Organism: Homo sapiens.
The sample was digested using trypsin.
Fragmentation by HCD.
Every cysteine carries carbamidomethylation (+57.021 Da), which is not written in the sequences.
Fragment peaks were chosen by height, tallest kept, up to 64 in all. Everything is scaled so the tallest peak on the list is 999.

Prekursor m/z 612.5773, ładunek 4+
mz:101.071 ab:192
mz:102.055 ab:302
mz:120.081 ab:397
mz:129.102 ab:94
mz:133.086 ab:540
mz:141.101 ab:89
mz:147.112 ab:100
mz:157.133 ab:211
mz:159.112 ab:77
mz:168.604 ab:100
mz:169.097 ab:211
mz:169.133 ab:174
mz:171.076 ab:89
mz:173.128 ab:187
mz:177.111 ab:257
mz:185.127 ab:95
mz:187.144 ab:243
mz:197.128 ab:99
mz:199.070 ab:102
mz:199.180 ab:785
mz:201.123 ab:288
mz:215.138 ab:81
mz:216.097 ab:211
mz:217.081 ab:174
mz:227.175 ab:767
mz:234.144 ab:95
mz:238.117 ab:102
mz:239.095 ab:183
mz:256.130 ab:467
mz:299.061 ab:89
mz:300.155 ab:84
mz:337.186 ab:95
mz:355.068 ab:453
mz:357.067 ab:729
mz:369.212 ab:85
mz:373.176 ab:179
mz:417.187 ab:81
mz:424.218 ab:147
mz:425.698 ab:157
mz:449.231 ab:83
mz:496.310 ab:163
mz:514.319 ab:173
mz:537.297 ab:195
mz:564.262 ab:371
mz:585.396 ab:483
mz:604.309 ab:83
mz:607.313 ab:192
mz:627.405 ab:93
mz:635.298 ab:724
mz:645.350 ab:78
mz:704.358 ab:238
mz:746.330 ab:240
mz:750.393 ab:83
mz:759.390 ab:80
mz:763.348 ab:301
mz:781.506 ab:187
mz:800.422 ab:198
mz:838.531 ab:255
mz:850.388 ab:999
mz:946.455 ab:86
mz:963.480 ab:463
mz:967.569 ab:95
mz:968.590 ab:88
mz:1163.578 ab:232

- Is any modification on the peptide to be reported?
  No, there is none to report.

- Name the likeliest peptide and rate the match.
  LLISSLSESPASVSILSQADNTSK
Reliability: 99%

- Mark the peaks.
  y8: 850.388
a2: 199.180
b2: 227.175
y6: 635.298
int SPA: 256.130
y9: 963.480
y5: 564.262
E immonium: 102.055
y7: 763.348
int IS: 201.123
y7-NH3: 746.330
y11: 1163.578
int SQ: 216.097
int PA: 169.097
Q immonium: 101.071
int IS-CO: 173.128
y7-H2O++: 373.176
int SE: 217.081
b5: 514.319
b5-H2O: 496.310
y8++: 425.698
int SPA-H2O: 238.117
int SE-H2O: 199.070
y1: 147.112
y2: 234.144
y1-H2O: 129.102
b6: 627.405
int PA-CO: 141.101
y9-NH3: 946.455
y4: 449.231
y15-H2O++: 750.393
y8-NH3++: 417.187
y15++: 759.390

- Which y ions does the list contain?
  y1, y2, y4, y5, y6, y7, y8, y9, y11 and y15.

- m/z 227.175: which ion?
  m/z 227.175: b2, the first 2 residues (LL), charge 1+.